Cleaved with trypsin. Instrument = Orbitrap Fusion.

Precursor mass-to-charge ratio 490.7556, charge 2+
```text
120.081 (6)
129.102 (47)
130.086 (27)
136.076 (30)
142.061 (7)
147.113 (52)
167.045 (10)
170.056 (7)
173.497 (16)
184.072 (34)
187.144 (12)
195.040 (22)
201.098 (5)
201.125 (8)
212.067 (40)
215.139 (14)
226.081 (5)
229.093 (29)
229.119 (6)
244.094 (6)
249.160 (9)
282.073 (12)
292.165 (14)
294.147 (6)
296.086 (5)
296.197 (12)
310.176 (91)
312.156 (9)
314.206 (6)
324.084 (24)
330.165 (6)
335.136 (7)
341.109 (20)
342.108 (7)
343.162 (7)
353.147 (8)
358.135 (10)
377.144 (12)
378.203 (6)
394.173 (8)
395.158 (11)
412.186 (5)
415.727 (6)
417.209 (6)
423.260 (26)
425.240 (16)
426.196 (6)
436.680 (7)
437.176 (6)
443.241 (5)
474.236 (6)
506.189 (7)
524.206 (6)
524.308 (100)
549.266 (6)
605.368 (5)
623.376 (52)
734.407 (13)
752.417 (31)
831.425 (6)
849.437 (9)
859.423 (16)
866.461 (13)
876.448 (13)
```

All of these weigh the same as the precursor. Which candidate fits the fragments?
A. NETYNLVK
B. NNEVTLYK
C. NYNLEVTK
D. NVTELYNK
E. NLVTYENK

NNEVTLYK (B).

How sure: high, 99%
Peak annotations:
129.102 y1-H2O
130.086 y1-NH3
136.076 imm. Y
147.113 y1
187.144 int. TL-CO
201.098 a2
201.125 int. VT
212.067 b2-NH3
215.139 int. TL
226.081 int. NE-H2O
229.093 b2
229.119 int. EV
244.094 int. NE
292.165 y2-H2O
296.197 int. VTL-H2O
310.176 y2
312.156 int. EVT-H2O
314.206 int. VTL
330.165 int. EVT
341.109 b3-NH3
343.162 int. NEV
358.135 b3
378.203 int. TLY
423.260 y3
524.308 y4
605.368 y5-H2O
623.376 y5
734.407 y6-H2O
752.417 y6
849.437 y7-NH3
866.461 y7